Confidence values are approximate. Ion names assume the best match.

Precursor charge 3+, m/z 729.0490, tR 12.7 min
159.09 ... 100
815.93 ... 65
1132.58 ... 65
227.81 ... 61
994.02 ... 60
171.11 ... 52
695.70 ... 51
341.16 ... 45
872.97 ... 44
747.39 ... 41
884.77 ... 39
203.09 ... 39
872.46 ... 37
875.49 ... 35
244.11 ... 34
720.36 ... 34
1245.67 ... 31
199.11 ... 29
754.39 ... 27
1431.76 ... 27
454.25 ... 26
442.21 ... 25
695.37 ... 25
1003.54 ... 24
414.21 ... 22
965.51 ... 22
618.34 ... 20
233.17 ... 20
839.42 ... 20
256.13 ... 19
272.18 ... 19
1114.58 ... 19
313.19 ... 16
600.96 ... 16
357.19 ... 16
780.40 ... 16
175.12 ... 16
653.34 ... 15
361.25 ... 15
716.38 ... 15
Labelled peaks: y3+ at 361.25, y5+ at 618.34, y6+ at 747.39, y7+ at 875.49, y8+ at 1003.54, y9+ at 1132.58, y10+ at 1245.67, y11+ at 1431.76, y11++ at 716.38, y12++ at 780.40, y13++ at 815.93, y14++ at 872.46, y15++ at 965.51, y16++ at 994.02, y17+++ at 695.37, b2+ at 199.11, b3+ at 256.13, b4+ at 442.21, b7+ at 754.39, y9-H2O+ at 1114.58, b14-H2O++ at 839.42, a2+ at 171.11, a4+ at 414.21, internal GW at 244.11, internal IAQ at 313.19, internal PGW at 341.16, internal GWI at 357.19, internal PGWI at 454.25, internal PGWIAQ at 653.34, imm. W at 159.09, y17+++ isotope at 695.70, y14++ isotope at 872.97
Possible sequences:
1. TPGWIAQWIEQKEQETLK: high
Modified residues: none | Theoretical neutral mass: 2184.1215 Da | Mass error: +1.7 ppm | Backbone bonds with an ion: 14 of 17 | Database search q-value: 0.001 | Measured neutral mass: 2184.125 Da

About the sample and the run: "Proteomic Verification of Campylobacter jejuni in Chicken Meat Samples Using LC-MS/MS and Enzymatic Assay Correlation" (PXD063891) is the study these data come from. Organism of origin: Campylobacter jejuni. Bacterial colonies isolated from retail chicken meat, screened with a chromogenic hippuricase assay for Campylobacter jejuni, were analysed by shotgun proteomics to verify species identity. Isolates with both positive and negative enzymatic results were included. Sample details: material: bacterial colonies isolated from retail chicken meat; medium: selective agar, microaerobic, 37 °C; extract: whole-cell lysate, in-gel trypsin digest. Protease for the digest: trypsin. The mass spectrometer used for acquisition was Orbitrap Exploris 240.